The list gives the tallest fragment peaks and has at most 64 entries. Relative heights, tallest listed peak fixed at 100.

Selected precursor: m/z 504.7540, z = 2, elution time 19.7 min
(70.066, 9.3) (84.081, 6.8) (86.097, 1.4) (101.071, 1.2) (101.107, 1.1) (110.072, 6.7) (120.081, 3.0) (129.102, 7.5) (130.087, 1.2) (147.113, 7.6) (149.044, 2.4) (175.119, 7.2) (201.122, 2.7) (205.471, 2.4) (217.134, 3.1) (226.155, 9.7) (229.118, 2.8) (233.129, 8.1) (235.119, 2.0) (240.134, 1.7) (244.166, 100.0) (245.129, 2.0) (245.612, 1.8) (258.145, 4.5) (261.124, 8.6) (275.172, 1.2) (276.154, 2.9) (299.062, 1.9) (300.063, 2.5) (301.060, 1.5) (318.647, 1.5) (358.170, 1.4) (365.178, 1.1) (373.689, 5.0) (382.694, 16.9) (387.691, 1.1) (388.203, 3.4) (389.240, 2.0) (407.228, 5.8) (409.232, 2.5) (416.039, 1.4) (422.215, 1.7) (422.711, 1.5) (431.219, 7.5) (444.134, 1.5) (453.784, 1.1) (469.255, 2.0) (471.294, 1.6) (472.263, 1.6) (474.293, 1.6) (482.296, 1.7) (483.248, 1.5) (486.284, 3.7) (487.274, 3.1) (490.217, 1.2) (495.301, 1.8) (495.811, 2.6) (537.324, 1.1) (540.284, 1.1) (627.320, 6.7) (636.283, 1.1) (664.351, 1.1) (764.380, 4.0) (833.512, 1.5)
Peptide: FPHSAH(cam)QK
Reliability: fairly high
Alternatives: none
Modified residues: carbamidomethylation on H6 | Mass error: -0.3 ppm | Backbone bonds with an ion: 7 of 7 | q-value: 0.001 | Organism: Homo sapiens | Residues the ladder does not order: none
Fragment ions: 147.113 [y1] | 275.172 [y2] | 469.255 [y3] | 540.284 [y4] | 627.320 [y5] | 764.380 [y6] | 382.694 [y6(2+)] | 431.219 [y7(2+)] | 245.129 [b2] | 129.102 [y1-H2O] | 130.087 [y1-NH3] | 258.145 [y2-NH3] | 373.689 [y6-H2O(2+)] | 422.215 [y7-H2O(2+)] | 422.711 [y7-NH3(2+)] | 217.134 [a2] | 490.217 [int(HSAH(cam))] | 70.066 [imm P] | 84.081 [imm K-NH3] | 101.071 [imm Q] | 101.107 [imm K] | 110.072 [imm H] | 120.081 [imm F]

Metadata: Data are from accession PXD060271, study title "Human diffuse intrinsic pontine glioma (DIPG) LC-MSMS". Organism(s): Homo sapiens. The enzyme used for digestion was trypsin. Peptides were fragmented with HCD and the spectra were recorded on Q Exactive HF.